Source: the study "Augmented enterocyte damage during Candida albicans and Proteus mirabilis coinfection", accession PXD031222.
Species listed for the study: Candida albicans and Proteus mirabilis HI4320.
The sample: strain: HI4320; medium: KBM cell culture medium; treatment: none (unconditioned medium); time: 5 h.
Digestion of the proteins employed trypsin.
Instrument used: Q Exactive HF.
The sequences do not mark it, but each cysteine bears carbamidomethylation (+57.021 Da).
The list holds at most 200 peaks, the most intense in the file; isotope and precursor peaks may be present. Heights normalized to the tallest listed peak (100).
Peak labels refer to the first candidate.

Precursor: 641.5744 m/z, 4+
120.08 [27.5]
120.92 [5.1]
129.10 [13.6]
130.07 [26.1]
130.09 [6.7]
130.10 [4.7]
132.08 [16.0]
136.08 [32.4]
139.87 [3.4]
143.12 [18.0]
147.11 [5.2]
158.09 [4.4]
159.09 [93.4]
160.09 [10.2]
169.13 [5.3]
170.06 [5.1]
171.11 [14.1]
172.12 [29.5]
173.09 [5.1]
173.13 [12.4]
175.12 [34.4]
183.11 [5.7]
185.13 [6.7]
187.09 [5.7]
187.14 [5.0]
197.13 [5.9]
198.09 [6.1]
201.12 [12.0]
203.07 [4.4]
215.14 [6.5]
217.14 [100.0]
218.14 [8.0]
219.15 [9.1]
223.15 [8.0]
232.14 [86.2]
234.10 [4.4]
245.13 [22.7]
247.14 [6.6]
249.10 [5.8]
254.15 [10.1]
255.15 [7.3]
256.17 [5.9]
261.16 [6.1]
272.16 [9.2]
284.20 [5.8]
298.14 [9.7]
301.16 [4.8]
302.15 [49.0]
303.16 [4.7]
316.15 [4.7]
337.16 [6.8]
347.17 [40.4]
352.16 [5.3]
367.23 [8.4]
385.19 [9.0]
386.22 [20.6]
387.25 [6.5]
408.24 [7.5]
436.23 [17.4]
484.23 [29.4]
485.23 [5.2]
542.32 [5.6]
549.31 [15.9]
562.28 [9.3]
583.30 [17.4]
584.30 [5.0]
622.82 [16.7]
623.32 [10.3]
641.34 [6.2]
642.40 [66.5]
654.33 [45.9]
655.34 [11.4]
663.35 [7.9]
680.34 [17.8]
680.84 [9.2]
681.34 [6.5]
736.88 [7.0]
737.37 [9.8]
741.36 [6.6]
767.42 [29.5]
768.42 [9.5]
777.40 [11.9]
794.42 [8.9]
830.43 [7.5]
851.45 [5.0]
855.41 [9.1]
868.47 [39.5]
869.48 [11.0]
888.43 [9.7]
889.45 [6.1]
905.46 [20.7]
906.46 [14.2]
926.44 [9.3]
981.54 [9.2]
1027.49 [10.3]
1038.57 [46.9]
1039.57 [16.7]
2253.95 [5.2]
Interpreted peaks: 175.12 = y(1) +R; 386.22 = y(3) +PN; 622.82 = y(11)^2; 680.34 = y(12)^2 +D; 736.88 = y(13)^2 +I; 171.11 = b(2) +VA; 436.23 = b(4) +QH; 549.31 = b(5) +I; 663.35 = b(6) +N; 777.40 = b(7) +N; 905.46 = b(8) +Q; 158.09 = y(1)-NH3; 654.33 = y(5)-NH3; 741.36 = y(6)-NH3; 855.41 = y(7)-NH3; 926.44 = y(8)-NH3; 1027.49 = y(9)-NH3; 888.43 = b(8)-NH3; 143.12 = a(2); 408.24 = a(4); 298.14 = IDS-H2O internal; 316.15 = IDS internal; 337.16 = AQH internal; 159.09 = imm(W); 160.09 = imm(W) 13C; 623.32 = y(11)^2 13C; 655.34 = y(5)-NH3 13C; 680.84 = y(12)^2 13C; 681.34 = y(12)^2 13C2
Sequence: VAQHINNQWIDSLTANSERPNR, 99%
Calculated monoisotopic mass: 2562.2687 Da
Error: -0.1 ppm
Protein: Phosphate acetyltransferase (pta, B4EZE0)
Position in protein: 363-384
Taxon: Proteus mirabilis
Observed mass: 2562.268 Da
Residues whose order the peaks leave open: V1-A2, Q3-H4, S12-R19, P20-N21